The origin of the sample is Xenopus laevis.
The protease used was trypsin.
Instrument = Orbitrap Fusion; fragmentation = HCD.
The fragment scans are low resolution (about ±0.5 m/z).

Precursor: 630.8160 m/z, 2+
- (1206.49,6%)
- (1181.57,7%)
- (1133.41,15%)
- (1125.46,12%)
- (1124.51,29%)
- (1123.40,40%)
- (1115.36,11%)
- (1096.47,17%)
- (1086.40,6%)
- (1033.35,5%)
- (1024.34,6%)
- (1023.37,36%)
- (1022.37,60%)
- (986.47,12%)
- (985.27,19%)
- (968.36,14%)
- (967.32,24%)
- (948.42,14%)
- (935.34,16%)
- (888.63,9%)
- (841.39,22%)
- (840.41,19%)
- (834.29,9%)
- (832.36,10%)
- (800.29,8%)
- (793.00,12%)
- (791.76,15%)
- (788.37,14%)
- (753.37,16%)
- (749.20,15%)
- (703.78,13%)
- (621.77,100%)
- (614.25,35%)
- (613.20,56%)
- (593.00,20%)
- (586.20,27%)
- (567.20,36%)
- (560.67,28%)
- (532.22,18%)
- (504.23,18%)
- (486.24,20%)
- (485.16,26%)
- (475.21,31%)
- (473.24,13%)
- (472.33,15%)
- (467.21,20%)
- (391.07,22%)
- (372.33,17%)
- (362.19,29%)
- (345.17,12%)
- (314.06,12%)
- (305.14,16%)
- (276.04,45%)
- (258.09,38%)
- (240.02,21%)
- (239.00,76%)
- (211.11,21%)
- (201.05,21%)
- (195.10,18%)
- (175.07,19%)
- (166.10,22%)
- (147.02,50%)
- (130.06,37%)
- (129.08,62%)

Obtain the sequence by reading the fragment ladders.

A neutral mass of 1259.617 Da follows from the precursor at m/z 630.8160 with charge 2+.

y-ion series, C-terminus onward, starting at 19.018 (water plus a proton):
y1 147.02: +128.00 = K/Q
y2 276.04: +129.02 = E
y3 391.07: +115.03 = D
y4 504.23: +113.16 = L/I
y? 788.37: +284.14 = possibly F + H, or H + M(+15.99), or K/Q + R (order not shown)
y? 935.34: +146.97 = F
y? 1022.37: +87.03 = S
y? 1123.40: +101.03 = T
From: last y ion; to: whole peptide (MH+); difference: 137.22 = H

b fragments, read from the N-terminus, starting with one proton (1.007):
b2 239.00: +237.99 = possibly H + T (order not shown)
b? 586.20: +347.20 = an open gap
b? 985.27: +399.07 = an open gap
(MH+ - H2O) less the final b ion: 257.34 = possibly A + W, or E + K/Q, or R + T (order not shown)

From b 586.20, y 788.37 and the neutral mass: 112.94 = L/I
From b 586.20, y 504.23 and the neutral mass: 171.20 = possibly G + N (order not shown)

These steps get as far as HTSFL[171.20]LDE(K/Q), leaving the gaps open. L = Leu or Ile.

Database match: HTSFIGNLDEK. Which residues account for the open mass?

The gap of 171.20 is GN, calculated 171.064.
Its calculated mass is 1259.615 Da, and the precursor gives 1259.617.

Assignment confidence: very strong, 99%
Fragment ions: y1-H2O at 129.08, y1 at 147.02, a2 at 211.11, b2 at 239.00, y2-H2O at 258.09, y2 at 276.04, y3 at 391.07, y4 at 504.23, b5 at 586.20, parent-H2O++ at 621.77, y7 at 788.37, y8 at 935.34, b9-H2O at 967.32, b9 at 985.27, y9 at 1022.37, y9 isotope at 1023.37, a10 at 1086.40, b10-H2O at 1096.47, y10 at 1123.40, y10 isotope at 1124.51